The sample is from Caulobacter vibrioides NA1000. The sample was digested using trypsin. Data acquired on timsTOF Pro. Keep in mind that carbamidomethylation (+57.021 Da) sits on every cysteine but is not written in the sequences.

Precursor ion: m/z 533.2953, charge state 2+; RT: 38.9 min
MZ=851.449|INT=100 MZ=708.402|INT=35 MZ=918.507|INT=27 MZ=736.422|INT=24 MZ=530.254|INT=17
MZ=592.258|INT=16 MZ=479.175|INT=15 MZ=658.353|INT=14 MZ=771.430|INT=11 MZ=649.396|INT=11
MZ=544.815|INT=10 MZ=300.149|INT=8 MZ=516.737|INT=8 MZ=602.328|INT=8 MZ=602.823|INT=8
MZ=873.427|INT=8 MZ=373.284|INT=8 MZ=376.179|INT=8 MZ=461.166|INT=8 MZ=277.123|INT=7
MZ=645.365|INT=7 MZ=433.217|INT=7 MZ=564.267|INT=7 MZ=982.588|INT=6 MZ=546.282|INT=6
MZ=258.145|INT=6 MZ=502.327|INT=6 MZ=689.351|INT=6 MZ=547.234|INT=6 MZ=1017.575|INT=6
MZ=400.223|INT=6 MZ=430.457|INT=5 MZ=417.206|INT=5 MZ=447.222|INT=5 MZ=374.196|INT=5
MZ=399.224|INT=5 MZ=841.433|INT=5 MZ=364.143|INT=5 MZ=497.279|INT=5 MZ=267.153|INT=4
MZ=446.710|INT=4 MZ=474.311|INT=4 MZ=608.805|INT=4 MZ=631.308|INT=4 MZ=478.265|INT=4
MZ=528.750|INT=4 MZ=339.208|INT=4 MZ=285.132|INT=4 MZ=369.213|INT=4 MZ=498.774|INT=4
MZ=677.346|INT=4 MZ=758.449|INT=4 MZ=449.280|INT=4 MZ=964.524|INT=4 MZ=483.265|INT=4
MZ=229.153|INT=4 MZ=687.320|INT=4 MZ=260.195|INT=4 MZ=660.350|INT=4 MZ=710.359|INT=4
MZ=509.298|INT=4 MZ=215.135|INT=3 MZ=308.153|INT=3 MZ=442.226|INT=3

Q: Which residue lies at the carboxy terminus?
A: Lysine, written K.

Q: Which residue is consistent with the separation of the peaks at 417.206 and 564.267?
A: Peak-to-peak difference 147.061; matches phenylalanine (F), residue mass 147.068.

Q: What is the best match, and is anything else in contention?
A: TLDSFELLK
Certainty: very high

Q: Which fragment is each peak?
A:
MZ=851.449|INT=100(y7) MZ=708.402|INT=35(?) MZ=918.507|INT=27(?) MZ=736.422|INT=24(y6) MZ=530.254|INT=17(?)
MZ=592.258|INT=16(?) MZ=479.175|INT=15(DSFE internal) MZ=658.353|INT=14(?) MZ=771.430|INT=11(?) MZ=649.396|INT=11(y5)
MZ=544.815|INT=10(?) MZ=300.149|INT=8(?) MZ=516.737|INT=8(?) MZ=602.328|INT=8(?) MZ=602.823|INT=8(?)
MZ=873.427|INT=8(?) MZ=373.284|INT=8(y3) MZ=376.179|INT=8(?) MZ=461.166|INT=8(?) MZ=277.123|INT=7(?)
MZ=645.365|INT=7(?) MZ=433.217|INT=7(?) MZ=564.267|INT=7(b5) MZ=982.588|INT=6(?) MZ=546.282|INT=6(?)
MZ=258.145|INT=6(?) MZ=502.327|INT=6(y4) MZ=689.351|INT=6(?) MZ=547.234|INT=6(?) MZ=1017.575|INT=6(?)
MZ=400.223|INT=6(?) MZ=430.457|INT=5(?) MZ=417.206|INT=5(b4) MZ=447.222|INT=5(?) MZ=374.196|INT=5(?)
MZ=399.224|INT=5(?) MZ=841.433|INT=5(?) MZ=364.143|INT=5(?) MZ=497.279|INT=5(?) MZ=267.153|INT=4(?)
MZ=446.710|INT=4(?) MZ=474.311|INT=4(?) MZ=608.805|INT=4(?) MZ=631.308|INT=4(?) MZ=478.265|INT=4(?)
MZ=528.750|INT=4(?) MZ=339.208|INT=4(?) MZ=285.132|INT=4(?) MZ=369.213|INT=4(?) MZ=498.774|INT=4(?)
MZ=677.346|INT=4(?) MZ=758.449|INT=4(?) MZ=449.280|INT=4(?) MZ=964.524|INT=4(y8) MZ=483.265|INT=4(?)
MZ=229.153|INT=4(?) MZ=687.320|INT=4(?) MZ=260.195|INT=4(y2) MZ=660.350|INT=4(?) MZ=710.359|INT=4(?)
MZ=509.298|INT=4(?) MZ=215.135|INT=3(b2) MZ=308.153|INT=3(?) MZ=442.226|INT=3(?)

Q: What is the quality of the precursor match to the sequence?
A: With a calculated m/z of 533.2950, the error comes to +0.6 ppm.

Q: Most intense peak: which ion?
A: Assignment for m/z 851.449: y7, i.e. the last 7 residues (DSFELLK), charge 1+.

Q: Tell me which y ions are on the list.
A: y2, y3, y4, y5, y6, y7 and y8.